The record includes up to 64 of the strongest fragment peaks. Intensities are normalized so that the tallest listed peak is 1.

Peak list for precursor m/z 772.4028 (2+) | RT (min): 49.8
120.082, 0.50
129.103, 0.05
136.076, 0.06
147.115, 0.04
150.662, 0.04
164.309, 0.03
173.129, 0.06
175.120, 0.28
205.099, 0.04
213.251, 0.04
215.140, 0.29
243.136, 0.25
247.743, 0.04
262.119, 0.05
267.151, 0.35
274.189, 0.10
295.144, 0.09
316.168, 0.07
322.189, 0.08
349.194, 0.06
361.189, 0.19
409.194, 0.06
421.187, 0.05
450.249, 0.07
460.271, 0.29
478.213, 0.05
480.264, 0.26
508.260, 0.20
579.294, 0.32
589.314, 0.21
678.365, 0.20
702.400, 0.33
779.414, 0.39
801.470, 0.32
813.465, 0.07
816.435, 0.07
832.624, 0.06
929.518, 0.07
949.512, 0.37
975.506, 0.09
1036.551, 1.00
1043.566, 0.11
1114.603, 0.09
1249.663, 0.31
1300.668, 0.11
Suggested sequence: FFGGVSGLTVEQFR
Probability correct: 99%
Could also be: none found
PTMs: none
Calculated monoisotopic mass: 1542.7831 Da
Intensity explained: 65%
Bond coverage: 10 of 13
Measured neutral mass: 1542.791 Da
Residues whose order the peaks leave open: G7-L8
Assignments:
120.082 → F immonium
175.120 → y(1)
205.099 → internal FG
215.140 → internal LT
262.119 → internal FGG
267.151 → a(2)
295.144 → b(2)
322.189 → y(2)
361.189 → internal FGGV
409.194 → b(4)
450.249 → y(3)
480.264 → a(5)
508.260 → b(5)
579.294 → y(4)
678.365 → y(5)
779.414 → y(6)
949.512 → y(8)
1036.551 → y(9)
1249.663 → y(12)

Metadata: The analysed material came from Homo sapiens. Peptide fragmentation: HCD.